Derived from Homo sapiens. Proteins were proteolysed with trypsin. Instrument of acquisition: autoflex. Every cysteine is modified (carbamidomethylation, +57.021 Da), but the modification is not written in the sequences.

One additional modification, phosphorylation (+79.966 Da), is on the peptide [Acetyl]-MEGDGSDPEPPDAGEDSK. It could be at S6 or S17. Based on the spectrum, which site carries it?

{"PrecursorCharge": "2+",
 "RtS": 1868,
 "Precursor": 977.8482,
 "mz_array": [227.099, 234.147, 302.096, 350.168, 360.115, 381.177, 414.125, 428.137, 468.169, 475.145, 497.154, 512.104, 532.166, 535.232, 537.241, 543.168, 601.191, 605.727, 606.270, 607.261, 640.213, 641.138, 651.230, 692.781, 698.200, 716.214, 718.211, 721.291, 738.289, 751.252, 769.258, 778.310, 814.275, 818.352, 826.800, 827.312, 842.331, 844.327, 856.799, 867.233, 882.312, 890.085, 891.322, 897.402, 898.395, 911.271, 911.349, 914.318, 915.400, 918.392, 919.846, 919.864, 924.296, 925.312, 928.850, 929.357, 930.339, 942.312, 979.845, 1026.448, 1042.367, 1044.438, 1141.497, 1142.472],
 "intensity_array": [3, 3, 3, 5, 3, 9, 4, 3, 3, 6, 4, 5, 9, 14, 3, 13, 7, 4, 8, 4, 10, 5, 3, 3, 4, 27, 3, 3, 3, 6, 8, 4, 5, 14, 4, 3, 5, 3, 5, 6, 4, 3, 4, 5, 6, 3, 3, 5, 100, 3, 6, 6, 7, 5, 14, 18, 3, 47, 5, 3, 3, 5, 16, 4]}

There is a fit between y8 at 818.352, y9 at 915.400 and y11 at 1141.497 and S6, and none between y8 at 818.352, y9 at 915.400 and y11 at 1141.497 and S17. The modified residue is S6: [Acetyl]-MEGDGS[Phospho]DPEPPDAGEDSK.

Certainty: secure
Marked peaks:
234.15  y2
302.10  int(EGD)
381.18  int(PPDA)
475.15  b4
532.17  b5
535.23  y5
601.19  b6-H3PO4
606.27  y6
716.21  b7-H3PO4
721.29  y7
818.35  y8
826.80  y16^2
842.33  y17-H3PO4^2
882.31  y17-H2O^2
891.32  y17^2
897.40  y9-H2O
898.40  y9-NH3
915.40  y9
928.85  p-H3PO4^2
929.36  p-H3PO4^2 M+1
942.31  b9-H3PO4
1026.45  y10-H2O
1044.44  y10
1141.50  y11